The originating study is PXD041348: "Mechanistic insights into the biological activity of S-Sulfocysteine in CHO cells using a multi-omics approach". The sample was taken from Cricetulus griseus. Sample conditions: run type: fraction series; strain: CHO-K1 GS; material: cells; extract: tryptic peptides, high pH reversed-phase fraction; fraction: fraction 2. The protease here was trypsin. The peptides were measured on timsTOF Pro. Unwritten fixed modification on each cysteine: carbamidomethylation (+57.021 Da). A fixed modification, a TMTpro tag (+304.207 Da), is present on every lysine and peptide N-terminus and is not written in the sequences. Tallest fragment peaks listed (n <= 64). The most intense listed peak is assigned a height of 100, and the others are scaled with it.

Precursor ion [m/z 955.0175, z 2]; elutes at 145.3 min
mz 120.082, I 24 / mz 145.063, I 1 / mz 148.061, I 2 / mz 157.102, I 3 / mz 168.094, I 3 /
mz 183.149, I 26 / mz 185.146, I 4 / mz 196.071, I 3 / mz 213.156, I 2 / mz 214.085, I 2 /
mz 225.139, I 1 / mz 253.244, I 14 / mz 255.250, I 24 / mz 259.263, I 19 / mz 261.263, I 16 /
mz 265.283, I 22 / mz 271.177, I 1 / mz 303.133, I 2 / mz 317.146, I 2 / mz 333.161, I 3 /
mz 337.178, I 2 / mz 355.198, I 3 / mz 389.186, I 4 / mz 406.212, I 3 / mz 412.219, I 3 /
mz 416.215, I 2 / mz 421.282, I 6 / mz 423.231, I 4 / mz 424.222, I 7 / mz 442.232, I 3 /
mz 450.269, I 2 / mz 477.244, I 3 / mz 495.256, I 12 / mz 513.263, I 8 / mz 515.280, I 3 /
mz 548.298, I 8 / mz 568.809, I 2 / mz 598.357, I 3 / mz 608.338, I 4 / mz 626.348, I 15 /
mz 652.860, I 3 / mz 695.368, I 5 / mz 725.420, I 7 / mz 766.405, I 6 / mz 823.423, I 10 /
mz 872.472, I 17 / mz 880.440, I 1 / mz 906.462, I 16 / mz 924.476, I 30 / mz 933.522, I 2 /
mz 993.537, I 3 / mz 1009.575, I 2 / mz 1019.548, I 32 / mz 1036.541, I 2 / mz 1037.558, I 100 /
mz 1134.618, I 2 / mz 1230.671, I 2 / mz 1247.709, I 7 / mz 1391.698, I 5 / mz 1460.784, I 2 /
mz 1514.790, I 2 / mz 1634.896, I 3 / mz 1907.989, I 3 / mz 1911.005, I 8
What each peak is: {"148.061": "y1 +E", "872.472": "y9", "548.298": "b3 +GAD", "695.368": "b4 +F", "823.423": "b5 +Q", "924.476": "b6 +T", "1037.558": "b7 +L", "1134.618": "b8 +P", "1247.709": "b9 +I", "906.462": "b6-H2O", "1019.548": "b7-H2O", "1230.671": "b9-NH3", "1460.784": "b12-H2O", "355.198": "int(PIGS)", "442.232": "int(PIGSS)", "513.263": "int(PIGSSA)", "120.082": "F immonium"}
Best match: GADFQTLPIGSSAIVE
Chance of being right: 99%
PTMs: only the fixed ones
Formula: C79[13C]7H138N18[15N]2O28
Mass error: +2.1 ppm
Backbone bonds with an ion: 8 of 15
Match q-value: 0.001
From protein: Thrombomodulin (Thbd, A0A8C2LUW1)
Precursor neutral mass: 1908.020 Da
Cleavage: one end was not made by the enzyme